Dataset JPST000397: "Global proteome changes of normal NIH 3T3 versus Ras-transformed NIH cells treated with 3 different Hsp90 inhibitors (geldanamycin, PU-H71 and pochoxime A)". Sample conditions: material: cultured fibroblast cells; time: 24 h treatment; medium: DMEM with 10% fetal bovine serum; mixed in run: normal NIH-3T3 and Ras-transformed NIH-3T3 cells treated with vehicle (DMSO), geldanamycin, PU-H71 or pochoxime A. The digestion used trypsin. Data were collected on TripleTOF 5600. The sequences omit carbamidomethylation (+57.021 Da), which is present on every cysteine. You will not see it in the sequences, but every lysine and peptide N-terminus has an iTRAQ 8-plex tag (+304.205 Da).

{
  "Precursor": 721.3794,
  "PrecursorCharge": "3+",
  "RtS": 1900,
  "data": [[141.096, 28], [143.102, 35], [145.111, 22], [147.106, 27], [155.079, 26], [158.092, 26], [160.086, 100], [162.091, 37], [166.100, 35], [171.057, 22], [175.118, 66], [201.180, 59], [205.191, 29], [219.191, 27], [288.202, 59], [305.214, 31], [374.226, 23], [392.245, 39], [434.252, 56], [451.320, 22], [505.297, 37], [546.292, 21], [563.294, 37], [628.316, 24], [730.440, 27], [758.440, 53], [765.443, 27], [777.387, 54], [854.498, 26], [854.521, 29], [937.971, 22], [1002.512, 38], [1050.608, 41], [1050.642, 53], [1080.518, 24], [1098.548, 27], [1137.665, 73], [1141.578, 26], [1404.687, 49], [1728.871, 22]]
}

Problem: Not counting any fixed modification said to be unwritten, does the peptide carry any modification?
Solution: Negative.

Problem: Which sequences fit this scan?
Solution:
1. EEVDVQREDLVEEIR (prob. 99%)

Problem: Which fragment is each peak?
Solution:
y1 175.118
y2 288.202
b1 434.252
b4 777.387
y6 758.440
b9 1404.687
y8 1002.512
b2 563.294
cleaved tag 305.214
y9-NH3 1141.578
y1-NH3 158.092
b13++ 937.971
y14 1728.871
y4 546.292

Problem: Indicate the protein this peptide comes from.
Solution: Histidine--tRNA ligase, cytoplasmic (Hars1, Q8C2D1), residues 485 to 499.

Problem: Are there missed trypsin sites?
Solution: Yes, 1; the enzyme did not cut after R7.

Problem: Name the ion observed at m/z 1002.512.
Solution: The ion at m/z 1002.512 is y8, corresponding to the last 8 residues (EDLVEEIR), charge 1+.

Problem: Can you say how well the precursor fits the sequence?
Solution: The calculated m/z is 721.3796, so the error is -0.3 ppm.